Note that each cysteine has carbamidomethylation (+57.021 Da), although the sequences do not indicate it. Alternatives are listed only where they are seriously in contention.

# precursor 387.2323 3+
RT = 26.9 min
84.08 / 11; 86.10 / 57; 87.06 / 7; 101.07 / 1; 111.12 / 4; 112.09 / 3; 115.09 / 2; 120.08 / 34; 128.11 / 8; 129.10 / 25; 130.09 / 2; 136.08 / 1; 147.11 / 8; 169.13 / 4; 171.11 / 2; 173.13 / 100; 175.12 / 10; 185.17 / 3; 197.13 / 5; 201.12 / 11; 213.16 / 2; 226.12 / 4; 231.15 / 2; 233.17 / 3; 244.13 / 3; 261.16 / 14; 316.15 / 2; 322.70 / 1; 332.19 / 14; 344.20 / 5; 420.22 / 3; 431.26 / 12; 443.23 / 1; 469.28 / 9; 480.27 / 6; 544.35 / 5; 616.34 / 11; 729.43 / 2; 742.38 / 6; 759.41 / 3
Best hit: SGKPVFLVANK, near certain
Molecular formula: C54H90N14O14 | Mass error: -0.9 ppm | Intensity explained: 57% | Bonds covered: 6 of 10 | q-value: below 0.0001 | Residues the ladder does not order: S1-V5
Fragment assignments:
m/z 86.10: L/I immonium
m/z 120.08: F immonium
m/z 129.10: y1-H2O
m/z 261.16: y2
m/z 332.19: y3
m/z 431.26: y4
m/z 84.08: K-NH3 immonium
m/z 616.34: b6
m/z 469.28: b5
m/z 147.11: y1
m/z 87.06: N immonium
m/z 544.35: y5
m/z 344.20: internal PVF
m/z 197.13: internal PV
m/z 169.13: internal PV-CO
m/z 244.13: y2-NH3
m/z 185.17: internal LV-CO
m/z 130.09: y1-NH3
m/z 729.43: b7
m/z 213.16: internal LV
m/z 171.11: internal VA

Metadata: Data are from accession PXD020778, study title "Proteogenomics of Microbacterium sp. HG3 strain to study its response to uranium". This one is from Microbacterium sp. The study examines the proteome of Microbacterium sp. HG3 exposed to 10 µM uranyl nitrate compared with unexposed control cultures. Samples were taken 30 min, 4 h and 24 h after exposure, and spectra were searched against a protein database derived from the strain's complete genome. Experimental condition: strain: HG3. Digestion protease: trypsin. The experiment used Q Exactive HF as its mass spectrometer.